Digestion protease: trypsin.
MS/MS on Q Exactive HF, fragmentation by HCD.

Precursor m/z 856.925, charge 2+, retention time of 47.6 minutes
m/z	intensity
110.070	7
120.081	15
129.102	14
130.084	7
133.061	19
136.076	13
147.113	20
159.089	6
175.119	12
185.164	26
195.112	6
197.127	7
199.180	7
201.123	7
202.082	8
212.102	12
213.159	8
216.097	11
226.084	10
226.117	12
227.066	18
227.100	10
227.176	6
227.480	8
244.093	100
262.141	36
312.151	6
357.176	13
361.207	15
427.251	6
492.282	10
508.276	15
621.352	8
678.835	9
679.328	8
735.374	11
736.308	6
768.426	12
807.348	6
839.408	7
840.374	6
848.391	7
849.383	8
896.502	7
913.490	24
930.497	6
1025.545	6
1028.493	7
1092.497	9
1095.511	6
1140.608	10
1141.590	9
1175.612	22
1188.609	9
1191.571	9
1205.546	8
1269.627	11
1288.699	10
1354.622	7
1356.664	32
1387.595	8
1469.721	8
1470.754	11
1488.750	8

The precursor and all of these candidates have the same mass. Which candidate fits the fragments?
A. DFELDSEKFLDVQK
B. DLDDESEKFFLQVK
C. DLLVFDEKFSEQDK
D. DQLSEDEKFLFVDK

Best fit: D

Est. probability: 0.99
Peak identities:
244.093  b2
262.141  y2
1356.664  y11
147.113  y1
227.066  b2-NH3
508.276  y4
361.207  y3
120.081  immonium F
129.102  y1-H2O
357.176  b3
768.426  y6
1269.627  y10
216.097  a2
735.374  y12++
1140.608  y9
226.084  b2-H2O
1092.497  b9
678.835  y11++
621.352  y5
1205.546  b10
130.084  y1-NH3
201.123  int LS